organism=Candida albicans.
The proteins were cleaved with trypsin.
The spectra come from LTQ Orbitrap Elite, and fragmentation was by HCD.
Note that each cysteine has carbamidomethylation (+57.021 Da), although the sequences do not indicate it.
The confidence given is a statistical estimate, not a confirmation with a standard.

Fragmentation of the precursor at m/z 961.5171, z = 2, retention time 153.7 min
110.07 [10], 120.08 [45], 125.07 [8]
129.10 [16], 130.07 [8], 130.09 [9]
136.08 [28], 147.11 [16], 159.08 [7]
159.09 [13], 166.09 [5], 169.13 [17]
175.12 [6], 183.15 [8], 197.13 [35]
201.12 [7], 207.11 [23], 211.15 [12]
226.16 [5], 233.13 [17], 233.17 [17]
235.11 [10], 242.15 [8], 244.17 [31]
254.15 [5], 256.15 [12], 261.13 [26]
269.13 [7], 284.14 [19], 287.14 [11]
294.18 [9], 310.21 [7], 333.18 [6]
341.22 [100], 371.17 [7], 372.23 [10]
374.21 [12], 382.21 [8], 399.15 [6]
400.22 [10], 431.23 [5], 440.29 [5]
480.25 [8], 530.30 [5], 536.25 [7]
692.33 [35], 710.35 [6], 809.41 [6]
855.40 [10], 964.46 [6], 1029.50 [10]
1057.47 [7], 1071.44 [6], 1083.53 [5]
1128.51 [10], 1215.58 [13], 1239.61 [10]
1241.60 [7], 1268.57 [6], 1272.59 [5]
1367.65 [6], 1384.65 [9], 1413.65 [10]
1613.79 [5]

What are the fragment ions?
147.11 = y1; 244.17 = y2; 341.22 = y3; 440.29 = y4; 1083.53 = y9; 1239.61 = y11; 197.13 = b2; 310.21 = b3; 129.10 = y1-H2O; 130.09 = y1-NH3; 226.16 = y2-H2O; 169.13 = a2; 294.18 = internal VPP; 374.21 = internal LPY; 431.23 = internal PYIG; 530.30 = internal PYIGV; 120.08 = imm(F); 136.08 = imm(Y)

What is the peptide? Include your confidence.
{"VPLPYIGVMSDFYVPPK": "99%"}
Probably co-isolated: SFSDTGIWGYYAEIADK/2 at m/z 961.95, with 235.11 = b2; 333.18 = y3; 809.41 = y7; 1029.50 = y9; 1215.58 = y10